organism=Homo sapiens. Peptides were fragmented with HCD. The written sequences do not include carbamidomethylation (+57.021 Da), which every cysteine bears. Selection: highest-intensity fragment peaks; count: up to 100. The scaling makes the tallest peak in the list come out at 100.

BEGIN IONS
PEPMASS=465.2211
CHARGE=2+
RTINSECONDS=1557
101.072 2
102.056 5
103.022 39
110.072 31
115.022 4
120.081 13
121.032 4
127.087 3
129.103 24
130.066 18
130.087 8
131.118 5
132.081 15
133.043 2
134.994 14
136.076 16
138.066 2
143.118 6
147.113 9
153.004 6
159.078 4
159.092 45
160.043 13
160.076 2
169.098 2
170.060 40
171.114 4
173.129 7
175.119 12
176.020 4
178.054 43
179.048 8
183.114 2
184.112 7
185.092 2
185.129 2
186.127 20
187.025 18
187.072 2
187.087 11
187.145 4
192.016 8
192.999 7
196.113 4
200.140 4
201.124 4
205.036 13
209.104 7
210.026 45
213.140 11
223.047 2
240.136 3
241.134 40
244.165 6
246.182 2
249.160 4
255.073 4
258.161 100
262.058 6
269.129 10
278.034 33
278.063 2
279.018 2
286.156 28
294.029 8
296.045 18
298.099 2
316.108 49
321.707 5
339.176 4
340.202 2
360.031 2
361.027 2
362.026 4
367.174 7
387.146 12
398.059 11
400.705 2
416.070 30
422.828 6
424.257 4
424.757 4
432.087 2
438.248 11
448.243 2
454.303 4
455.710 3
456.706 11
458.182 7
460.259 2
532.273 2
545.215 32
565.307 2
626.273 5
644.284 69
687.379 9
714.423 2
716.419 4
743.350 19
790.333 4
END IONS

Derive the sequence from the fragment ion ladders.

The precursor at m/z 465.2211, charge 2+, has a neutral mass of 928.428 Da.

Series: y; read from: C-terminus; start: water plus a proton (19.018):
y1 179.048: +160.030 = C(+57.02)
y2 316.108: +137.060 = H
y3 387.146: +71.038 = A
y4 458.182: +71.036 = A
y5 545.215: +87.033 = S
y6 644.284: +99.069 = V
y7 743.350: +99.066 = V
From: last y ion; to: whole peptide (MH+); difference: 186.08 = W

Matched to WVVSAAHC, 928.423 Da calc.

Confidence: confident, 99%
Fragment annotation: 258.161 = a2 | 644.284 = y6 | 316.108 = y2 | 159.092 = W immonium | 545.215 = y5 | 110.072 = H immonium | 286.156 = b2 | 743.350 = y7 | 387.146 = y3 | 456.706 = p-NH3++ | 179.048 = y1 | 458.182 = y4 | 367.174 = internal SAAH | 626.273 = y6-H2O | 133.043 = C(cam) immonium | 298.099 = y2-H2O